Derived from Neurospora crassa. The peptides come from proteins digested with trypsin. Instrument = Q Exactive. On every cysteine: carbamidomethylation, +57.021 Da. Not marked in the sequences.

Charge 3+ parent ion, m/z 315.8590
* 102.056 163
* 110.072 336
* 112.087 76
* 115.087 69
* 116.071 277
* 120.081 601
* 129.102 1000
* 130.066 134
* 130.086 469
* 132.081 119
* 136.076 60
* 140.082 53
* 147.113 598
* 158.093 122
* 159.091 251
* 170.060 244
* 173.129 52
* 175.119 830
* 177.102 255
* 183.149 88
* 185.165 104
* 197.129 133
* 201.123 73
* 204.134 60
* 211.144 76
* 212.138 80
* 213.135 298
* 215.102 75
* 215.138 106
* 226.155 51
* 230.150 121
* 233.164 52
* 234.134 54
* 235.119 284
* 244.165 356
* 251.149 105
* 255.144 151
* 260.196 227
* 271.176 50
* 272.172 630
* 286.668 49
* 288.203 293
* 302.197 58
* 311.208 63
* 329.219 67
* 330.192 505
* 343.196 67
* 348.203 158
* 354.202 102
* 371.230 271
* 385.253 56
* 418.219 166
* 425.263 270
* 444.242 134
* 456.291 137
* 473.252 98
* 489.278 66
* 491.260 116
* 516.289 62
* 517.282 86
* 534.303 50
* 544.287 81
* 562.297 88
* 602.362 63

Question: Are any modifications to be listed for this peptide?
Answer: Negative.

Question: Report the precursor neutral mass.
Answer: With 1.00728 as the proton mass, (m/z − 1.00728) × 3 = 944.555 Da.

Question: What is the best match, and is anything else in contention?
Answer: TKVDLELK
How sure: 99%
Also possible: nothing close

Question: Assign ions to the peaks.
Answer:
* 102.06 = imm(E)
* 129.10 = y1-H2O
* 130.09 = y1-NH3
* 147.11 = y1
* 212.14 = b2-H2O
* 230.15 = b2
* 260.20 = y2
* 311.21 = b3-H2O
* 329.22 = b3
* 371.23 = y3-H2O
* 444.24 = b4